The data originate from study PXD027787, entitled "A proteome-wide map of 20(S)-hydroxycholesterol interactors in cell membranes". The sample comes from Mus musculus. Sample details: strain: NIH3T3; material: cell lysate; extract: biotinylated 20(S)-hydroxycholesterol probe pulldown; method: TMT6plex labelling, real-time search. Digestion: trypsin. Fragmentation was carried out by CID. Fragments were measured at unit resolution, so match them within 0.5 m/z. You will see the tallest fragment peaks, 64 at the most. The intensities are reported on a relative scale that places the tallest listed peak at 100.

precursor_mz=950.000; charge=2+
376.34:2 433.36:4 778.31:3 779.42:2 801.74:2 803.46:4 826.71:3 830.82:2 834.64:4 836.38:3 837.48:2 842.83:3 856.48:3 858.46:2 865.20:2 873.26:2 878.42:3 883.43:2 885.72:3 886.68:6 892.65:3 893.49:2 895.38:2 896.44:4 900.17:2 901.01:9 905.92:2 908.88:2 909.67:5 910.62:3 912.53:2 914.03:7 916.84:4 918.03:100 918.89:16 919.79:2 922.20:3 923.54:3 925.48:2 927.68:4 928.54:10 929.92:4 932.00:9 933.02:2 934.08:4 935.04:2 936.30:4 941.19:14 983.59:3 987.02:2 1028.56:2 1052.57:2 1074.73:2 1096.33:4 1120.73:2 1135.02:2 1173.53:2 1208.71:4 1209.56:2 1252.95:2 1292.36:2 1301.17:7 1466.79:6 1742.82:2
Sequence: (tmt)-C(cam)SC(cam)AAGFLLAADGK(tmt)
Match confidence: highly likely, 90%
Modifications: a TMT 6/10/11-plex tag on the N-terminus, carbamidomethylation on C1, carbamidomethylation on C3 and a TMT 6/10/11-plex tag on K14
Chemical formula: C76[13C]8H137N19[15N]2O24S2
Calculated mass: 1897.9796 Da
Intensity explained: 12%
Source protein: Fibulin-2 (Fbln2, P37889)
Location: 963-976
Order taken from the database: C1-G6, L9-D12
Fragment ions:
376.34 2 y1
433.36 4 y2
778.31 3 ?
779.42 2 ?
801.74 2 ?
803.46 4 y6
826.71 3 ?
830.82 2 ?
834.64 4 ?
836.38 3 b6
837.48 2 b6 isotope
842.83 3 ?
856.48 3 ?
858.46 2 ?
865.20 2 ?
873.26 2 ?
878.42 3 ?
883.43 2 ?
885.72 3 ?
886.68 6 ?
892.65 3 ?
893.49 2 ?
895.38 2 ?
896.44 4 ?
900.17 2 ?
901.01 9 ?
905.92 2 ?
908.88 2 ?
909.67 5 ?
910.62 3 ?
912.53 2 ?
914.03 7 ?
916.84 4 ?
918.03 100 ?
918.89 16 ?
919.79 2 ?
922.20 3 ?
923.54 3 ?
925.48 2 ?
927.68 4 ?
928.54 10 ?
929.92 4 ?
932.00 9 ?
933.02 2 ?
934.08 4 ?
935.04 2 ?
936.30 4 ?
941.19 14 precursor-H2O(2+)
983.59 3 b7
987.02 2 ?
1028.56 2 ?
1052.57 2 ?
1074.73 2 ?
1096.33 4 ?
1120.73 2 ?
1135.02 2 ?
1173.53 2 ?
1208.71 4 ?
1209.56 2 ?
1252.95 2 ?
1292.36 2 ?
1301.17 7 ?
1466.79 6 b12
1742.82 2 ?